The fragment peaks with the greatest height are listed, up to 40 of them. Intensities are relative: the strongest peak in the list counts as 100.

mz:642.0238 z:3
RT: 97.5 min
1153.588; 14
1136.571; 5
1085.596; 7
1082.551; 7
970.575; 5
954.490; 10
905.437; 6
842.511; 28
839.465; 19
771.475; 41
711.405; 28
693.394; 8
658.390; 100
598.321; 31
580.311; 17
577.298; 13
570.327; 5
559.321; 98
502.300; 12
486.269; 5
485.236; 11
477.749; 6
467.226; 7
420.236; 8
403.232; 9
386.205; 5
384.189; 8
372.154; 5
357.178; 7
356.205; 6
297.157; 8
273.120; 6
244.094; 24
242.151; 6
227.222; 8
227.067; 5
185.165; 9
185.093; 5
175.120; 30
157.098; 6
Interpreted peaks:
175.120	y1+
403.232	y3+
502.300	y4+
559.321	y5+
658.390	y6+
771.475	y7+
842.511	y8+
970.575	y9+
1085.596	y10+
185.093	b2+
384.189	b4+
485.236	b5+
598.321	b6+
711.405	b7+
839.465	b8+
954.490	b9+
1082.551	b10+
1153.588	b11+
273.120	y2-NH3+
386.205	y3-NH3+
467.226	b5-H2O+
580.311	b6-H2O+
693.394	b7-H2O+
1136.571	b11-NH3+
157.098	a2+
570.327	a6+
242.151	internal LQ
244.094	internal QD
297.157	internal PAQ
357.178	internal LQD
372.154	internal QDQ
Match: SPAQTILQDQAIVGVIDR
Certainty: 0.95
Calculated monoisotopic mass: 1923.0425 Da
Mass error: +3.7 ppm
Bond coverage: 14 of 17
Protein match: PAT1 homolog 2 (patl2, E7FAC4)
Organism: Danio rerio
Observed mass: 1923.050 Da
Order not shown by the fragments: S1-P2, A3-Q4, I16-D17

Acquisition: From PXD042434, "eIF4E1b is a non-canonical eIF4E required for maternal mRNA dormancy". Taxon: Danio rerio. Digestion protease: trypsin. Peptide fragmentation: HCD.